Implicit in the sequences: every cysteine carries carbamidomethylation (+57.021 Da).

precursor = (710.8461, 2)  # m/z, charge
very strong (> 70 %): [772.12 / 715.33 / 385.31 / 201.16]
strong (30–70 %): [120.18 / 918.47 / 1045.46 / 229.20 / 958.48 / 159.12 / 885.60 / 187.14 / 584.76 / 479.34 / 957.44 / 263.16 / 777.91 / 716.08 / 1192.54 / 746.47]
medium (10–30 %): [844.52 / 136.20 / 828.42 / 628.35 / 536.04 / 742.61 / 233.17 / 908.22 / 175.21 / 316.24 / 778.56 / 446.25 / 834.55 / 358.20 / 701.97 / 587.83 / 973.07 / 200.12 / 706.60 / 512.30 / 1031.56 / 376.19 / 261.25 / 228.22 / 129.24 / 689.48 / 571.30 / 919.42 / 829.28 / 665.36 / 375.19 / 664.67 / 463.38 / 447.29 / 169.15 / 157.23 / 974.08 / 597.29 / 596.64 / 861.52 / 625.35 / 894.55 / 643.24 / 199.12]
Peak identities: 175.21 -> y1 +R | 385.31 -> y3 +PL | 571.30 -> y4 +W | 628.35 -> y5 +G | 715.33 -> y6 +S | 844.52 -> y7 +E | 958.48 -> y8 +N | 1045.46 -> y9 +S | 1192.54 -> y10 +F | 229.20 -> b2 +DI | 376.19 -> b3 +F | 358.20 -> b3-H2O | 201.16 -> a2 | 701.97 -> precursor-H2O(2+) | 120.18 -> Imm-F | 159.12 -> Imm-W
Putative IDs:
- DIFSNESGWPLR (secure, 99%)
Mods: none
Molecular formula: C64H93N17O20
Calculated monoisotopic mass: 1419.6783 Da
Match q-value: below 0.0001
Order not shown by the fragments: D1-I2, P10-L11

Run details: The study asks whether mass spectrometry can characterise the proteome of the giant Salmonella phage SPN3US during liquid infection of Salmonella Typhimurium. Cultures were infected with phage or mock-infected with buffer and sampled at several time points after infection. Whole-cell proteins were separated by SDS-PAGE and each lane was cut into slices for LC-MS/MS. Conditions of this sample: organism: Salmonella enterica serovar Typhimurium; material: cells; medium: M9CA medium with glucose. Proteins were subjected to digestion with trypsin. Analysis was carried out on Orbitrap Fusion Lumos. Fragments were measured at unit resolution, so match them within 0.5 m/z.